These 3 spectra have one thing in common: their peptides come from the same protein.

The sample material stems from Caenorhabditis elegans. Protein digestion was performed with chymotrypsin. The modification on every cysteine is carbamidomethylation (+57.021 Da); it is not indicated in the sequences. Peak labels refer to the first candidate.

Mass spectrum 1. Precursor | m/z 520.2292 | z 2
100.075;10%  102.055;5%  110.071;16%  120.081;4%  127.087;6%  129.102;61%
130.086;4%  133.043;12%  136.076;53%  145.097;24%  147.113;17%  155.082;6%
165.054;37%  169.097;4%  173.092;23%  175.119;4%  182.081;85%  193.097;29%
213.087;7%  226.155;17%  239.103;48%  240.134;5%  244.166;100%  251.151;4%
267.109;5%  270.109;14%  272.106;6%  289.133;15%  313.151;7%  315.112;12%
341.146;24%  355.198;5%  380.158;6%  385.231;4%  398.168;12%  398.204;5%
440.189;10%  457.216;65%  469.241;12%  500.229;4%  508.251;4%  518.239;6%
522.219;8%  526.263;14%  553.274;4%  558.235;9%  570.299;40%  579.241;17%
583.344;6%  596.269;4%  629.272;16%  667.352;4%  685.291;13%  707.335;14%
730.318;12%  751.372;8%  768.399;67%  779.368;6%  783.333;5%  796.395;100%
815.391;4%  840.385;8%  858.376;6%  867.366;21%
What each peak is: {"133.043": "immonium C(cam)", "136.076": "immonium Y", "145.097": "a2+", "155.082": "b2-H2O+", "173.092": "b2+", "182.081": "y1+", "239.103": "y2+", "270.109": "int(GPD)", "315.112": "b3-H2O+", "341.146": "int(GPDA)", "398.204": "int(KGPD)", "500.229": "b5-H2O+", "518.239": "b5+", "522.219": "y5+", "579.241": "y6+", "707.335": "y7+", "730.318": "b7+", "858.376": "b9+", "867.366": "y8+"}
ID: ATCKGPDAGY - almost certain

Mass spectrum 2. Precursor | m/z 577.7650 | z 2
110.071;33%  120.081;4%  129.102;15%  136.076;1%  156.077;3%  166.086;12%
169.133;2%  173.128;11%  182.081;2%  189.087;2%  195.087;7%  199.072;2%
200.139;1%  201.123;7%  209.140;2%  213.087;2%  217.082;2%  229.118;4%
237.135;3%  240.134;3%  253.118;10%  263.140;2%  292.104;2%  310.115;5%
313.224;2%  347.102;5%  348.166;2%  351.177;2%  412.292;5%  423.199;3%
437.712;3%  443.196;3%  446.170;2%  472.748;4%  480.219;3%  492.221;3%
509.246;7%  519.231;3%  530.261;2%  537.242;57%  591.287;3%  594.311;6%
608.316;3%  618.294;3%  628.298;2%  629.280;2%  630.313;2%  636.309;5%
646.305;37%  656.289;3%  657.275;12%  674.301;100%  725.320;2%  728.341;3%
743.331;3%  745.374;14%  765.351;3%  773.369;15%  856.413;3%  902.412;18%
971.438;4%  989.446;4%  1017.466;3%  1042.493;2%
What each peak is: {"110.071": "immonium H", "120.081": "immonium F", "166.086": "y1+", "189.087": "int(ES-CO)", "195.087": "b2+", "199.072": "int(ES-H2O)", "201.123": "int(DL-CO)", "209.140": "int(HV-CO)", "217.082": "int(ES)", "229.118": "int(DL)", "237.135": "int(HV)", "253.118": "y2+", "292.104": "b3-H2O+", "310.115": "b3+", "351.177": "int(NHV)", "423.199": "b4+", "443.196": "b8-NH3++", "480.219": "int(DLNH)", "509.246": "a5+", "519.231": "b5-H2O+", "537.242": "b5+", "618.294": "y5+", "646.305": "a6+", "656.289": "b6-H2O+", "657.275": "b6-NH3+", "674.301": "b6+", "745.374": "a7+", "773.369": "b7+", "902.412": "b8+", "971.438": "b9-H2O+", "989.446": "b9+", "1017.466": "y9+"}
ID: HGDLNHVESF - almost certain

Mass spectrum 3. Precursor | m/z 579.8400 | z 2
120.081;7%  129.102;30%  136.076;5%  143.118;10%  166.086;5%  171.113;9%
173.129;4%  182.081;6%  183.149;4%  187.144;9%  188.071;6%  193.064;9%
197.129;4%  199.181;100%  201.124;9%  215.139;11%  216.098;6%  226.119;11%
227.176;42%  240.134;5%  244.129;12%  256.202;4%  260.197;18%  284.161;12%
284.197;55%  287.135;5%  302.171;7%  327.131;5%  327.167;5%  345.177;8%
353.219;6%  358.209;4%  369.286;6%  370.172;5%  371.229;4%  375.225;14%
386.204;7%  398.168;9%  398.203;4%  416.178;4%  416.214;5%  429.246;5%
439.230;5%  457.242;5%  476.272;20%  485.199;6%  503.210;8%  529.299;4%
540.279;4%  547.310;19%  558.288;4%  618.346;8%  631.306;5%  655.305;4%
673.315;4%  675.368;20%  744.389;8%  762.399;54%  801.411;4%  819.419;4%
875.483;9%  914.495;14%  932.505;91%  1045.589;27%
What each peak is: {"143.118": "int(LG-CO)", "171.113": "int(LG)", "173.129": "int(LS-CO)", "199.181": "a2+", "201.124": "int(LS)", "216.098": "int(SGA)", "227.176": "b2+", "244.129": "int(DK)", "256.202": "a3+", "260.197": "y2+", "284.197": "b3+", "287.135": "int(SGAA)", "327.167": "int(TDK-H2O)", "345.177": "int(TDK)", "371.229": "int(LGLS)", "375.225": "y3+", "416.214": "int(ATDK)", "476.272": "y4+", "529.299": "y5-H2O+", "547.310": "y5+", "618.346": "y6+", "675.368": "y7+", "744.389": "y8-H2O+", "762.399": "y8+", "875.483": "y9+", "914.495": "y10-H2O+", "932.505": "y10+", "1045.589": "y11+"}
ID: ILGLSGAATDKL - almost certain

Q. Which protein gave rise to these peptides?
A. Lipid droplet localized protein (ldp-1, Q9GZE9).

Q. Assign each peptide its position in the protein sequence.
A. HGDLNHVESF (161-170), ILGLSGAATDKL (191-202), ATCKGPDAGY (359-368).

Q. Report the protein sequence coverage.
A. Together they cover 32 out of 426 residues (8%).